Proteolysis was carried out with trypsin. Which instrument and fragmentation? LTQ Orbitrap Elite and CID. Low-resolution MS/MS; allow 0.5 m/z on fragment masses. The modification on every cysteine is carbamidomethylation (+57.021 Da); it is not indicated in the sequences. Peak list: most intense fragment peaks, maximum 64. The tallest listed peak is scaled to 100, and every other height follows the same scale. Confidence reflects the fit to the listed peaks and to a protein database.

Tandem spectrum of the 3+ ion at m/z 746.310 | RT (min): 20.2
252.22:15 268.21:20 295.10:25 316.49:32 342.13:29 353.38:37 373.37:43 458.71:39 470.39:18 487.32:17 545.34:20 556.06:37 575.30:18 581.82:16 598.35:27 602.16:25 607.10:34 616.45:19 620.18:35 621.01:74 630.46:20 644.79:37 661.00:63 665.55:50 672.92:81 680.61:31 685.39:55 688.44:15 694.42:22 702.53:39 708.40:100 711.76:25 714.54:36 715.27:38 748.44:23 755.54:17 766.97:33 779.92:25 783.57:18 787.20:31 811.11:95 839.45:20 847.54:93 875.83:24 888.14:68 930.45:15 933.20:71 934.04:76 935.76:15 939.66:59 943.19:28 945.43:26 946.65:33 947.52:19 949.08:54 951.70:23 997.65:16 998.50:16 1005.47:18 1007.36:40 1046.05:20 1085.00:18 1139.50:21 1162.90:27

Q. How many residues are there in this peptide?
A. Its length is 20 residues.

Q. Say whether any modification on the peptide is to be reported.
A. The answer is no.

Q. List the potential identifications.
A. DEDGKASSEKDEEEAEDPEK
Conf.: near certain, 99%

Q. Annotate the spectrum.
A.
811.11: b15++ or y14++
933.20: b17++
939.66: y17++
373.37: y3+
946.65: y8+
342.13: b3-H2O+
598.35: b6-H2O+
875.83: b16++
545.34: b5+
1046.05: b19++
616.45: b6+ or b17-H2O+++
947.52: y8+ M+1
581.82: b11++
930.45: y17-H2O++
688.44: y6+